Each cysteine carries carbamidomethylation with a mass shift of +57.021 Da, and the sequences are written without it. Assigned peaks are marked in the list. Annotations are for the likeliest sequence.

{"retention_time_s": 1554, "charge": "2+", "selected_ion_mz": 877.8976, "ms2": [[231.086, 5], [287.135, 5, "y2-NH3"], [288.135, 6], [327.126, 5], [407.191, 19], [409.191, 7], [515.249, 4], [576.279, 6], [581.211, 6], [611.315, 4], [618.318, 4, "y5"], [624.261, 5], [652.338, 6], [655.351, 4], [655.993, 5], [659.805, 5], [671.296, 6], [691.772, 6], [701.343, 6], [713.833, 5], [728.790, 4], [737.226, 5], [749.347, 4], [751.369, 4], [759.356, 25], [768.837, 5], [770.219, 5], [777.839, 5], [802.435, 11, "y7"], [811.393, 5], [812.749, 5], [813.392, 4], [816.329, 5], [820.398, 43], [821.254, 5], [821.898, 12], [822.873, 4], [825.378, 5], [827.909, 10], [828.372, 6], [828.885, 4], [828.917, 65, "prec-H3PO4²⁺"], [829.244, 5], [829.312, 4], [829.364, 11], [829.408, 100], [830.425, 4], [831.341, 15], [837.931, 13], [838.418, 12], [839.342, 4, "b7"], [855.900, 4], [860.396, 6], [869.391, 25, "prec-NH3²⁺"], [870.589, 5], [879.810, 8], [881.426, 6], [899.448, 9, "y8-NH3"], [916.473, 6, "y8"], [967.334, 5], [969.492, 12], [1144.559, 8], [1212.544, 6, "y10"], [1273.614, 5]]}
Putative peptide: LRSADS(+79.97)ENALSVQER
Assignment confidence: toss-up, 55%
Other possibilities: LRS(+79.97)ADSENALSVQER - long shot, 35%
The fragments leave the site open.
From protein: Mitogen-activated protein kinase kinase kinase 3 (MAP3K3, Q99759)
Measured neutral mass: 1753.781 Da

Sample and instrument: The sample was obtained from Homo sapiens. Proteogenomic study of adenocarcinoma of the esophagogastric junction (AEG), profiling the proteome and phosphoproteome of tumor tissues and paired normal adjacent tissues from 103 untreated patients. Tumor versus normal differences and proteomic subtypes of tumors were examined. Proteins were subjected to digestion with trypsin. Data were collected on autoflex.